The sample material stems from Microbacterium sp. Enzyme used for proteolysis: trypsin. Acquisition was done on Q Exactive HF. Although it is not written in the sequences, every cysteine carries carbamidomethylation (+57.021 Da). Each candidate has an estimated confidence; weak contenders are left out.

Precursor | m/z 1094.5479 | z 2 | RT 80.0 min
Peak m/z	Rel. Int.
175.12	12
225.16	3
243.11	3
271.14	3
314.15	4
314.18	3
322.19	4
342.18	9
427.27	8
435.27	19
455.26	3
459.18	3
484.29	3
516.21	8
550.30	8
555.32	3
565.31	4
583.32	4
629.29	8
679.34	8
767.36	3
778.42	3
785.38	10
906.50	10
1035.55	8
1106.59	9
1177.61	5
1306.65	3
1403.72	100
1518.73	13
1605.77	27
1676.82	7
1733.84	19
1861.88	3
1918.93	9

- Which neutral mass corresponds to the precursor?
  That works out to 2187.081 Da: (m/z − 1.00728) × 2.

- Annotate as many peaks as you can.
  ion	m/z
y1	175.12
internal GGAG	243.11
y2	322.19
a6	427.27
y3	435.27
b6	455.26
y4	550.30
b8-H2O	565.31
b8	583.32
y5	679.34
b10-H2O	767.36
y6	778.42
b10	785.38
y7	906.50
y8	1035.55
y9	1106.59
y10	1177.61
y11	1306.65
y12	1403.72
y13	1518.73
y14	1605.77
y15	1676.82
y16	1733.84
y18	1861.88
y19	1918.93

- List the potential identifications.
  GVIGGAGASDPEAAEKVEDLFR
Probability: 99%
Competing matches: -

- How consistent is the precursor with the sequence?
  Compared with the calculated m/z (1094.5477), the error amounts to +0.2 ppm.